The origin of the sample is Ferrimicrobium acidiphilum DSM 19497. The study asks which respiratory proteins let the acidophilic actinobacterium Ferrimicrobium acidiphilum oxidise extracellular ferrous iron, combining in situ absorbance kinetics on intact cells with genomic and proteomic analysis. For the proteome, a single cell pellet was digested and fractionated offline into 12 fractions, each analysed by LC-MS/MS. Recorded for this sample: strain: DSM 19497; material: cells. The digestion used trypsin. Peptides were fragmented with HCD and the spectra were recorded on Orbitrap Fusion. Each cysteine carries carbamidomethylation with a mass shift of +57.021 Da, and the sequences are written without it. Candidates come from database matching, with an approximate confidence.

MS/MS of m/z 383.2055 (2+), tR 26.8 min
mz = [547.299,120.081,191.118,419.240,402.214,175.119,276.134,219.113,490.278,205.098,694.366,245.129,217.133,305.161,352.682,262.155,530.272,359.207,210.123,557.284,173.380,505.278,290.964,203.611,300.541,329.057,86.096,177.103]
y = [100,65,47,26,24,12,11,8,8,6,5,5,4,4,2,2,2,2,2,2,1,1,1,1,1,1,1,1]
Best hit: AFGAPFR
Assignment confidence: very strong, 99%
Also possible: -
Calculated monoisotopic mass: 764.3970 Da
Precursor mass error: -0.7 ppm
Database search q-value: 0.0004
Organism: Ferrimicrobium acidiphilum
Measured neutral mass: 764.396 Da
Order not fixed by the main ion series: P5-F6
Fragment matches: 547.299 (y5+); 120.081 (imm F); 191.118 (a2+); 419.240 (y3+); 402.214 (y3-NH3+); 175.119 (y1+); 276.134 (b3+); 219.113 (b2+); 490.278 (y4+); 205.098 (int(FG)); 694.366 (y6+); 245.129 (int(PF)); 217.133 (int(PF-CO)); 305.161 (y2-NH3+); 530.272 (y5-NH3+); 177.103 (int(FG-CO))